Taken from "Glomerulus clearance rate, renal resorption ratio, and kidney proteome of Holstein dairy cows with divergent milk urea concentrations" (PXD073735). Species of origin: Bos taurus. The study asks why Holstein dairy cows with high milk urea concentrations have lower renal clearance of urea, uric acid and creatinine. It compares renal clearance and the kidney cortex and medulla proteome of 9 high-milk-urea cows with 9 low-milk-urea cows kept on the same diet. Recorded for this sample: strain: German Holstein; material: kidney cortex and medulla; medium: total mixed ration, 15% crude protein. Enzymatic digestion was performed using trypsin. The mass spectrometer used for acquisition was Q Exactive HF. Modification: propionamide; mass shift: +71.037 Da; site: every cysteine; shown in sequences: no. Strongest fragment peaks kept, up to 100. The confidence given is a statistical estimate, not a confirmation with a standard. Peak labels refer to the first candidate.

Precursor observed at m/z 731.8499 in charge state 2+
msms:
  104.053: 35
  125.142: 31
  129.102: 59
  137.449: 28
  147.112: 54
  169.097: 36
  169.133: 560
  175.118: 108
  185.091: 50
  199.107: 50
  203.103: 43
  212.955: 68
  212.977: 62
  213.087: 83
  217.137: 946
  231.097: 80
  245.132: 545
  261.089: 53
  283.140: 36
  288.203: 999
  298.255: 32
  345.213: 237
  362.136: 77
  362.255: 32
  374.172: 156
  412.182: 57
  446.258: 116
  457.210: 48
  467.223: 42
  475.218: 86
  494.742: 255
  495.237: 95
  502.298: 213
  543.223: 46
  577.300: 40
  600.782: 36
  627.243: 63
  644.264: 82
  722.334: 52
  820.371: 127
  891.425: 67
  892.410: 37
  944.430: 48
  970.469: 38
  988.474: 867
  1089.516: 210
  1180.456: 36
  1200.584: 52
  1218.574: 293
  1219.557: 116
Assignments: 104.053 = immonium M; 129.102 = y1-H2O; 147.112 = y1; 169.097 = internal PA; 199.107 = internal TP; 203.103 = internal ET-CO; 213.087 = internal ET-H2O; 217.137 = a2; 231.097 = internal ET; 245.132 = b2; 261.089 = internal ME; 283.140 = internal PAN; 345.213 = y3; 362.136 = internal MET; 374.172 = b3; 412.182 = internal PANE; 446.258 = y4; 457.210 = b4-H2O; 475.218 = b4; 494.742 = y9²⁺; 543.223 = internal PANEM; 577.300 = y5; 600.782 = y11-H2O²⁺; 820.371 = y7; 891.425 = y8; 970.469 = y9-H2O; 988.474 = y9; 1089.516 = y10; 1218.574 = y11
Best match: LMETPANEMTPTK
ID confidence: 99%
Not ruled out: none
Modifications: none
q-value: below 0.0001
Species: Bos taurus
Measured neutral mass: 1461.685 Da